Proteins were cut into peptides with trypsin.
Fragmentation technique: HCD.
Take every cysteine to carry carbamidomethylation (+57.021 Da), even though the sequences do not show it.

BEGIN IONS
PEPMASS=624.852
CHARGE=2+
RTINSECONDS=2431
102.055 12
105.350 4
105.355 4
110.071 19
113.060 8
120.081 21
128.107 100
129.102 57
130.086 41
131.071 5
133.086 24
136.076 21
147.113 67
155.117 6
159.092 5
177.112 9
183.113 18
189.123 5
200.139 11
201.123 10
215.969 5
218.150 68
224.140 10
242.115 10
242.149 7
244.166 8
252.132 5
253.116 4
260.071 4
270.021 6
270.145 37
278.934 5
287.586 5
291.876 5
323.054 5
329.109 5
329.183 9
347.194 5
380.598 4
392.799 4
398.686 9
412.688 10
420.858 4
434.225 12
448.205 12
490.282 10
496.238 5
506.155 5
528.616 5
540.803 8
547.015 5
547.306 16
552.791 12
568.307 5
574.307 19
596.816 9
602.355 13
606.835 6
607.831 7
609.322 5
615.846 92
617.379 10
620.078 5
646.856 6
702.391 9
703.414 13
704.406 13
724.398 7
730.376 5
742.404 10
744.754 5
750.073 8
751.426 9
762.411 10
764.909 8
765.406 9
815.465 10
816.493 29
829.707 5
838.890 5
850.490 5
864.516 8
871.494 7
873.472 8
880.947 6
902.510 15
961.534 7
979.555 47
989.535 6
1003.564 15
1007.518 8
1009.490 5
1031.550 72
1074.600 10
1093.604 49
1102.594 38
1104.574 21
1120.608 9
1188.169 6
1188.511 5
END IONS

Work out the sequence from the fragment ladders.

The precursor is at m/z 624.852, its charge is 2+, and its neutral mass is 1247.689 Da.

y series, reading in from the C-terminus, initial value water plus a proton (19.018):
y1 147.113: +128.095 = K
y2 218.150: +71.037 = A
y3 347.194: +129.044 = E
y4 434.225: +87.031 = S
y5 547.306: +113.081 = L/I
y6 703.414: +156.108 = R
y7 816.493: +113.079 = L/I
y8 979.555: +163.062 = Y
y9 1093.604: +114.049 = N
Between the last y ion and the whole peptide (MH+): 155.09 = L/I with the terminal +42.01

Series: b; read from: N-terminus; start: a proton (1.007):
b 270.145: +269.138 = a stretch that the mass alone does not identify
b 702.391: +432.246 = a stretch that the mass alone does not identify
b 902.510: +200.119 = tentatively L/I + S, or T + V, order unknown
b 1031.550: +129.040 = E
b 1102.594: +71.044 = A
Mass difference, last b ion to MH+ minus H2O: 128.09 = K

For the matched peptide, [Acetyl]-LNYLRISEAK, the calculated mass is 1247.687 Da. Telling L from I takes more than these masses.

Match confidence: very high
What each peak is:
  102.055 imm(E)
  128.107 a1
  129.102 y1-H2O
  130.086 y1-NH3
  136.076 imm(Y)
  147.113 y1
  200.139 y2-H2O
  201.123 y2-NH3
  218.150 y2
  242.149 a2
  252.132 b2-H2O
  253.116 b2-NH3
  270.145 b2
  329.183 y3-H2O
  347.194 y3
  434.225 y4
  490.282 y8(2+)
  547.306 y5
  615.846 p-H2O(2+)
  702.391 b5
  703.414 y6
  816.493 y7
  902.510 b7
  961.534 y8-H2O
  979.555 y8
  1003.564 a8
  1031.550 b8
  1074.600 a9
  1093.604 y9
  1102.594 b9